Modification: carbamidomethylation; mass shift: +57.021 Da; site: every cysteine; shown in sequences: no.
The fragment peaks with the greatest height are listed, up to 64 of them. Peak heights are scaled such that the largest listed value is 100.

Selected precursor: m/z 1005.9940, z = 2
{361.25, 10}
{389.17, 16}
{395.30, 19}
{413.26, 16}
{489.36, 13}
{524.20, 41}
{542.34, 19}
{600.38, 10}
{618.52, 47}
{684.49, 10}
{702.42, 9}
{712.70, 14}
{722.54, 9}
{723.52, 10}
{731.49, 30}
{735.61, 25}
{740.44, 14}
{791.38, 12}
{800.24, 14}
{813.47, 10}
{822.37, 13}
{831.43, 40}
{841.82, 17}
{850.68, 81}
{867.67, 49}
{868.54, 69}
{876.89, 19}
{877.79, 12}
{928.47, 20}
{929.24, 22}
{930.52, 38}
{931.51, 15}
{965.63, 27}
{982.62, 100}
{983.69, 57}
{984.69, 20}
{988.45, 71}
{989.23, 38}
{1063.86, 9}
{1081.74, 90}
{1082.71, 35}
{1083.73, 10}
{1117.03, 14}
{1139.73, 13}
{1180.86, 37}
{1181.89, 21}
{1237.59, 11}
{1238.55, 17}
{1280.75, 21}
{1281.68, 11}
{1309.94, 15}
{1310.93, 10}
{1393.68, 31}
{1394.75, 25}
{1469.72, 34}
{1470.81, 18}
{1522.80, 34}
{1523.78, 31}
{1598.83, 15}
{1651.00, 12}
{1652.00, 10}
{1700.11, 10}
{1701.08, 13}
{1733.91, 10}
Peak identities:
361.25: y3
395.30: b4-H2O
413.26: b4
489.36: y4
524.20: b5-H2O
542.34: b5
600.38: y5-H2O
618.52: y5
684.49: b6-H2O
702.42: b6
731.49: y6
735.61: y12++
800.24: y13++
813.47: b7-H2O
831.43: b7
850.68: y14++
868.54: y7
928.47: y16++
930.52: b8
931.51: b8 isotope
965.63: y8-NH3
982.62: y8
983.69: y8 isotope
1081.74: y9
1082.71: y9 isotope
1180.86: y10
1181.89: y10 isotope
1280.75: b11
1281.68: b11 isotope
1309.94: y11
1310.93: y11 isotope
1393.68: b12
1394.75: b12 isotope
1469.72: y12
1470.81: y12 isotope
1522.80: b13
1523.78: b13 isotope
1598.83: y13
1651.00: b14
1652.00: b14 isotope
1700.11: y14
1701.08: y14 isotope
1733.91: b15-H2O
Proposed peptide: (+26)-EGVTECEVVNHIEQTIK
Est. probability: 90%
Modified residues: an acetaldehyde adduct on the N-terminus; Error: +0.3 ppm; Share of listed intensity explained: 75%; Protein: Proline dipeptidase homolog (NWMN_1602, A0A0H3K8Z3); Species: Staphylococcus aureus; Neutral mass: 2009.973 Da; Residues the ladder does not order: G2-V3, T15-K17

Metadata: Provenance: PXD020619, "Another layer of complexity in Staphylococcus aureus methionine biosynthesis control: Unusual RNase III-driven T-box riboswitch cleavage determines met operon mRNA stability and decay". This one is from Staphylococcus aureus subsp. aureus str. Newman. Sample details: strain: Newman; material: cells; medium: chemically defined medium without methionine; treatment: methionine addition after methionine deprivation; dose: 10 mM methionine. The proteins were cleaved with trypsin. Expect fragment mass errors of up to 0.5 m/z.